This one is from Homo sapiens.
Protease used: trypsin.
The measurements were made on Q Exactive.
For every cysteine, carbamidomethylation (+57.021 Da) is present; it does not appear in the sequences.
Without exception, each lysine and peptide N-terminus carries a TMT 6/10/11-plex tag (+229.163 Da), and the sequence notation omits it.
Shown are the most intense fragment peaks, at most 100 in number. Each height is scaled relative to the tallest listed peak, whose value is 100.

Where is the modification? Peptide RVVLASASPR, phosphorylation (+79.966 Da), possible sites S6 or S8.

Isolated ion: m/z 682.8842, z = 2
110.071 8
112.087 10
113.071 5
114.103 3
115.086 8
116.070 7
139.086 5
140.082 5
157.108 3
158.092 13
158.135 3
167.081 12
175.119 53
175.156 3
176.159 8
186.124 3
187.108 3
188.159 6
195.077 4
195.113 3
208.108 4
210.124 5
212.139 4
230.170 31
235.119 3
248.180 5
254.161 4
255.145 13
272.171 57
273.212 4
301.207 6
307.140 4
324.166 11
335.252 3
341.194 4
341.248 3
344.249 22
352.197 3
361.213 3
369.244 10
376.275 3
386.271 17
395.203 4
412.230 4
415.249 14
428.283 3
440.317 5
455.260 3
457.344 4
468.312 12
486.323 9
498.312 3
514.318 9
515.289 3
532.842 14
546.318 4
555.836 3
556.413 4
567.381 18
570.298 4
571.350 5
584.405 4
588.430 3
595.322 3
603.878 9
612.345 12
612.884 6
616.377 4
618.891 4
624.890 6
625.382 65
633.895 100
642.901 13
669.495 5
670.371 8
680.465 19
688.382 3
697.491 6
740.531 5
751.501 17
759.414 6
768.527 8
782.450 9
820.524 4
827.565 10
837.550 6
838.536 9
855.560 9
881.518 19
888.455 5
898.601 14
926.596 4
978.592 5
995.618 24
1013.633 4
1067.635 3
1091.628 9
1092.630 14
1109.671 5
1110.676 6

The site turns out to be S8: RVVLASAS(ph)PR. The observation of b6^2 at 428.283, b6 at 855.560 and b7 at 926.596 is consistent with S8 and inconsistent with S6.

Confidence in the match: very strong, 99%
What each peak is:
imm. R-17	112.087
y1-18	157.108
y1-17	158.092
y1	175.119
tag ion	230.170
y2-18	254.161
y2-17	255.145
y2	272.171
y3-98	341.194
b1	386.271
y4-98	412.230
b6^2	428.283
a2	457.344
b2-17	468.312
b8-98^2	498.312
a3	556.413
b3-17	567.381
y6-98	570.298
b3	584.405
prec-98^2	633.895
a4	669.495
b4-17	680.465
b4	697.491
a5	740.531
b5-17	751.501
b5	768.527
y8-98	782.450
a6	827.565
b6-18	837.550
b6-17	838.536
b6	855.560
y9-98	881.518
a7	898.601
b7	926.596
b8-98	995.618